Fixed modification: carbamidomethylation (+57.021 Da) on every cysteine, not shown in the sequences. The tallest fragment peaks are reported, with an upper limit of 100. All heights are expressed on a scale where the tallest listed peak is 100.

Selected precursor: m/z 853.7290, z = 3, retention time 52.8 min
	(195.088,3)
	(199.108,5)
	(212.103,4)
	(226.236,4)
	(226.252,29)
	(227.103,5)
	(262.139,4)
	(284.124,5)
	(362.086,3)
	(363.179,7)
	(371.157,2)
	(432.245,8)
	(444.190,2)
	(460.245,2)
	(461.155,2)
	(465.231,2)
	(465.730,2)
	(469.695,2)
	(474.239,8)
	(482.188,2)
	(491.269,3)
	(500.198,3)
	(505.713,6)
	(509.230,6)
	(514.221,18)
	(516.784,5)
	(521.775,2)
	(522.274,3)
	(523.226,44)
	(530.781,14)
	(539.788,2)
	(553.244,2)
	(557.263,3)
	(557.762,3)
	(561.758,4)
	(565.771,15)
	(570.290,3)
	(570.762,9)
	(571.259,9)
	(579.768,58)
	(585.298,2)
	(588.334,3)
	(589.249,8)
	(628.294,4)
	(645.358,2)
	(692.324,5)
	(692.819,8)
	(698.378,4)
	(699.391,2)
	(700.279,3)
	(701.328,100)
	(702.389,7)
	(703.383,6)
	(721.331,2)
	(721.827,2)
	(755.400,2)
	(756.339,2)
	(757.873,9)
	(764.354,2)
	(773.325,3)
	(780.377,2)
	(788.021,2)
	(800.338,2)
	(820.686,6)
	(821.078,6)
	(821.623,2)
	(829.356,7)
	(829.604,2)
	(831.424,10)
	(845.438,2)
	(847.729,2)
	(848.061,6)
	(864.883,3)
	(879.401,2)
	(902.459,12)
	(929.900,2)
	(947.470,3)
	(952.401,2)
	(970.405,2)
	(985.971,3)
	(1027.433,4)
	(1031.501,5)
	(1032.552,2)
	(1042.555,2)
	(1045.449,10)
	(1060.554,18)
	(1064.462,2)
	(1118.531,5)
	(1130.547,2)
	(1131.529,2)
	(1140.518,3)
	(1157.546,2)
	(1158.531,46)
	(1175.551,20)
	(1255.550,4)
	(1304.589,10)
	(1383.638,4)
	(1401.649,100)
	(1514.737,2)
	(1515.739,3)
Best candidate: HGS(+79.97)VKPNSSAIPEGSEAEGGGVGLDK, near certain, 99%
Elemental formula: C103H168N31O43P
Monoisotopic mass: 2558.1650 Da
Precursor error: +0.1 ppm
Matched intensity: 81%
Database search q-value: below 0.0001
Protein match: CDPK-related kinase 5 (CRK5, Q9SCS2)
Organism: Arabidopsis thaliana
Precursor neutral mass: 2558.165 Da
Matched peaks: y(15) 1401.65, y(15)(2+) 701.33, b(11)(2+) 579.77, b(11) 1158.53, b(10)(2+) 523.23, y(13) 1175.55, b(11)-H3PO4 1060.55, b(10)-H2O(2+) 514.22, b(11)-H3PO4(2+) 530.78, y(10) 902.46, y(9) 831.42, b(10) 1045.45, y(14) 1304.59, b(11)-NH3(2+) 571.26, y(16)(2+) 757.87, b(11)-H2O(2+) 570.76, b(13)(2+) 692.82, b(5) 589.25, b(10)-H3PO4(2+) 474.24, y(4) 432.25, b(4)-H3PO4 363.18, b(16)(2+) 829.36, parent-NH3(3+) 848.06, parent-H3PO4(3+) 821.08, int(PE) 227.10, y(15)-H2O(2+) 692.32, y(12) 1118.53, y(11) 1031.50, int(PEG) 284.12, int(PE-CO) 199.11, b(10)-H2O 1027.43, y(2) 262.14, int(PN) 212.10, y(15)-H2O 1383.64, b(12)(2+) 628.29, b(2) 195.09, y(21)(2+) 985.97, b(17)(2+) 864.88, b(5)-H3PO4 491.27, b(11)-H2O 1140.52, int(PNSSAI) 570.29, b(10)-H3PO4 947.47, y(6) 588.33, int(PEGSE) 500.20, b(3) 362.09, y(16) isotope 1515.74, b(16)-H3PO4(2+) 780.38, parent-H2O(3+) 847.73, b(7) 800.34, b(14)(2+) isotope 721.83, b(14)(2+) 721.33, y(7) 645.36, y(16) 1514.74, int(PEGS) 371.16, b(22)(2+) 1064.46, b(15)-NH3(2+) 756.34, b(4) 461.16, y(13)-H2O 1157.55, b(8)(2+) 444.19

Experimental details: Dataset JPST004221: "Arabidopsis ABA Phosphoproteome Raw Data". This one is from Arabidopsis thaliana. The sample: strain: Col-0; genotype: wild type; material: root; treatment: abscisic acid (ABA); dose: 50 µM; time: 0 min; extract: phosphopeptide enrichment (HAMMOC). Digested with trypsin. Instrument = Q Exactive; fragmentation = HCD.